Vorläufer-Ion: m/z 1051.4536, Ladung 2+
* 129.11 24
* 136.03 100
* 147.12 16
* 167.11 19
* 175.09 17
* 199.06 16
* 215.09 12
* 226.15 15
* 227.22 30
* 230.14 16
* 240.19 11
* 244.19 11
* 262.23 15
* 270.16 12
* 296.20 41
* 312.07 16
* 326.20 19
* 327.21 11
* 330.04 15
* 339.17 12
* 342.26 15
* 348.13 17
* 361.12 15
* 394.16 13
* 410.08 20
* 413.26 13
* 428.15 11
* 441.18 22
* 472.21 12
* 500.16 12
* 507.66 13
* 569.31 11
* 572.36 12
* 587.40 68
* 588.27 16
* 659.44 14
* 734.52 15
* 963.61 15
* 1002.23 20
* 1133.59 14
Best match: S[Phospho]PENTSSSVAVDNFPEVDK - 65%; alternatively SPENTS[Phospho]SSVAVDNFPEVDK - 10%; alternatively SPENTSSS[Phospho]VAVDNFPEVDK - 10%; alternatively SPENTSS[Phospho]SVAVDNFPEVDK - 10%
These differ only in where the modification sits.
Source protein: Coiled-coil domain-containing protein 186 (Ccdc186, Q8C9S4); Location: 759-777; Precursor neutral mass: 2100.893 Da
What each peak is (first sequence): 129.11 = y1-H2O, 147.12 = y1, 167.11 = b2-H3PO4, 244.19 = y2-H2O, 262.23 = y2, 296.20 = b3-H3PO4, 361.12 = y3, 394.16 = b3, 410.08 = b4-H3PO4, 569.31 = y5-H2O, 587.40 = y5, 588.27 = y5 13C, 734.52 = y6, 963.61 = y8, 1133.59 = y10

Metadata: organism=Mus musculus. MS instrument: Orbitrap Fusion Lumos. Fragments were measured at unit resolution, so match them within 0.5 m/z.